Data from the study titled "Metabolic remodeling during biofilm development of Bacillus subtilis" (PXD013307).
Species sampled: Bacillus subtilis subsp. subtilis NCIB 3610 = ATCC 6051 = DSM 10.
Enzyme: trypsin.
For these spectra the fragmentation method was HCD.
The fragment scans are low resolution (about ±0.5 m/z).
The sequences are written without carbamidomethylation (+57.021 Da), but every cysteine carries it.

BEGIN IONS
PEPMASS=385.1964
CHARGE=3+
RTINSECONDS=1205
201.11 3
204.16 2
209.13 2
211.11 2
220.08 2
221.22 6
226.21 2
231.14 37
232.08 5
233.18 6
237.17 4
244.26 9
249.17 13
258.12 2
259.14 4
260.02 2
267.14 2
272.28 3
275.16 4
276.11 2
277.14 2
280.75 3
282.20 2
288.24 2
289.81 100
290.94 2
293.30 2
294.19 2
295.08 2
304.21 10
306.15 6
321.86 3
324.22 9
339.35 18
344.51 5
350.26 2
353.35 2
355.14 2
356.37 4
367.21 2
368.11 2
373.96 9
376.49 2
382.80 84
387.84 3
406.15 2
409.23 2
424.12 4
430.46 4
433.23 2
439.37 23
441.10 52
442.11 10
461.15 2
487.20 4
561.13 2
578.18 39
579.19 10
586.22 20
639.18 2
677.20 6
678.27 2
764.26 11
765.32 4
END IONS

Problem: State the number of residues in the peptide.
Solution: Its length is 9 residues.

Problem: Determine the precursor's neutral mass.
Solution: Multiplying (m/z − 1.00728) by 3 gives a neutral mass of 1152.567 Da.

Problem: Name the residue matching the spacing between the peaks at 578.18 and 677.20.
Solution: The spacing of 99.02 matches valine (V), whose residue mass is 99.07.

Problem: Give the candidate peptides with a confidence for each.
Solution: EFISVHHER [0.99]

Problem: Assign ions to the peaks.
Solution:
  304.21 y2 +ER
  441.10 y3 +H
  578.18 y4 +H
  289.81 y4²⁺
  677.20 y5 +V
  339.35 y5²⁺
  764.26 y6 +S
  382.80 y6²⁺
  439.37 y7²⁺ +I
  424.12 y3-NH3
  561.13 y4-NH3
  442.11 y3 M+1
  579.19 y4 M+1
  678.27 y5 M+1
  765.32 y6 M+1